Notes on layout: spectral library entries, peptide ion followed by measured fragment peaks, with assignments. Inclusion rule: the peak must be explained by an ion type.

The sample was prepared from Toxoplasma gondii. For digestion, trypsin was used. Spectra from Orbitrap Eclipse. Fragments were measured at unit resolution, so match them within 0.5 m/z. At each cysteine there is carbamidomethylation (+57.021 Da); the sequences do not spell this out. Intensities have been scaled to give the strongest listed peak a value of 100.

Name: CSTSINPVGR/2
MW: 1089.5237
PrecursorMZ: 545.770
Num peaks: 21
86.1 100 imm. L/I
133.1 41 a1
157.1 27 y1-H2O
175.2 40 y1
220.2 48 a2
230.1 16 b2-H2O
248.1 39 b2
331.2 39 y3 or b3-H2O
349.2 19 b3
418.3 23 b4-H2O
428.3 81 y4
429.4 17 y4 isotope
536.6 41 precursor-H2O^2+
542.4 99 y5
543.3 35 y5 isotope
655.4 41 y6
742.5 55 y7
743.6 35 y7 isotope
843.6 88 y8
844.5 39 y8 isotope
930.6 32 y9
Posterior probability: 99%

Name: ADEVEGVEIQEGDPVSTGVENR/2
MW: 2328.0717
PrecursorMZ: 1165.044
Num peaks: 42
175.1 8 y1
187.1 10 b2
289.2 11 y2
316.2 19 b3
387.2 5 a4
397.2 9 b4-H2O
415.2 13 b4
418.2 8 y3
526.2 8 b5-H2O
544.4 5 b5
573.4 5 a6
574.3 18 y5
583.3 5 b6-H2O
601.3 10 b6
657.3 5 y6-H2O
672.4 5 a7
675.4 14 y6
700.4 7 b7
762.5 25 y7
763.5 6 y7 isotope
829.4 16 b8
830.3 5 b8 isotope
941.5 7 y9-NH3
942.5 6 b9
958.6 100 y9
959.6 29 y9 isotope
1073.6 6 y10
1130.7 19 y11
1131.6 5 y11 isotope
1259.7 20 y12
1260.6 5 y12 isotope
1369.7 5 y13-H2O
1370.8 12 y13-NH3
1371.7 7 b13
1387.8 26 y13
1388.7 9 y13 isotope
1500.8 14 y14
1501.8 9 y14 isotope
1611.8 5 y15-H2O
1630.0 23 y15
1630.9 11 y15 isotope
1786.0 10 y17
Posterior probability: 99%